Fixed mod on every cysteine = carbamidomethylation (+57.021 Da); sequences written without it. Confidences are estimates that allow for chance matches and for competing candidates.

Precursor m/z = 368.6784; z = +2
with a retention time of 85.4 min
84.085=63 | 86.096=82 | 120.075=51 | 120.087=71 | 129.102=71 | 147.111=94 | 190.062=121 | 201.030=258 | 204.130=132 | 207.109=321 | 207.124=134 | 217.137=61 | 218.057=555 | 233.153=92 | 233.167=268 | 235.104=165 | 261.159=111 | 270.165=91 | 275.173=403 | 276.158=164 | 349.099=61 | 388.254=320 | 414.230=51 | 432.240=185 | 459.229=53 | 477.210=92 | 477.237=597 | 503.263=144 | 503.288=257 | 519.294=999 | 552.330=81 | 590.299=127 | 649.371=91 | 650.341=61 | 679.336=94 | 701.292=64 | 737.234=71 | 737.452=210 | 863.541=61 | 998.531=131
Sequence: GCMIAGK
ID confidence: confident
Modifications: only the fixed ones; Formula: C29H53N9O9S2; Monoisotopic mass: 735.3408 Da; Precursor mass error: +2.0 ppm; Intensity explained: 42%; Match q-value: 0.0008; Protein: Acyl-[acyl-carrier-protein]--UDP-N-acetylglucosamine O-acyltransferase (lpxA, O25927); Location: 164-170; Taxon: Helicobacter pylori; Neutral mass: 735.342 Da; Stretches of unproven order: none
Annotation:
immonium L/I 86.10
y1-H2O 129.10
y1 147.11
a2 190.06
y2 204.13
b2 218.06
y3 275.17
b3 349.10
y4 388.25
y5 519.29
y6 679.34

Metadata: Conditions of this sample: organism: Helicobacter pylori. The digest was prepared with trypsin.